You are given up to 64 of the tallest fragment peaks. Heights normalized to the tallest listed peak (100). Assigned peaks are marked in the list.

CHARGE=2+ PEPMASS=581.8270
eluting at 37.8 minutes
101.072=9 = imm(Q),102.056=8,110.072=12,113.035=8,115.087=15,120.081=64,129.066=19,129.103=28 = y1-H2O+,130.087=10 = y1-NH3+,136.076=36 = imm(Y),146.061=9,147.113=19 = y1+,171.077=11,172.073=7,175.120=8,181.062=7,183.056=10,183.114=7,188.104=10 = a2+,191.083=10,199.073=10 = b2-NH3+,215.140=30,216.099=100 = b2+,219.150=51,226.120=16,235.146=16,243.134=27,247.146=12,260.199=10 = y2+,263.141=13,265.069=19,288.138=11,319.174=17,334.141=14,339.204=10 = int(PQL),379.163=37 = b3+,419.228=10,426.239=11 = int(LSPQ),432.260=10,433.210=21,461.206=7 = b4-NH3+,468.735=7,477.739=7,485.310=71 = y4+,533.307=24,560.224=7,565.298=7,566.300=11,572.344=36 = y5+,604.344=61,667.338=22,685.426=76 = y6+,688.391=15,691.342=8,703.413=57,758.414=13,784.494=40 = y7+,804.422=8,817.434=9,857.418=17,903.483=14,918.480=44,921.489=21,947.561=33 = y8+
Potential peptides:
  TNYVLSPQLK, probability 99%
Modifications: none; Error: +0.1 ppm; Matched intensity: 40%; Bond coverage: 7 of 9; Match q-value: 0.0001; From protein: Small ribosomal subunit protein mS45 (MRPS35, P53292); Protein positions: 145-154; Taxon: Saccharomyces cerevisiae

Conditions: Species sampled: Saccharomyces cerevisiae. Conditions of this sample: material: mitochondria; method: Orbitrap Exploris 480, DDA positive mode. Protease for the digest: trypsin.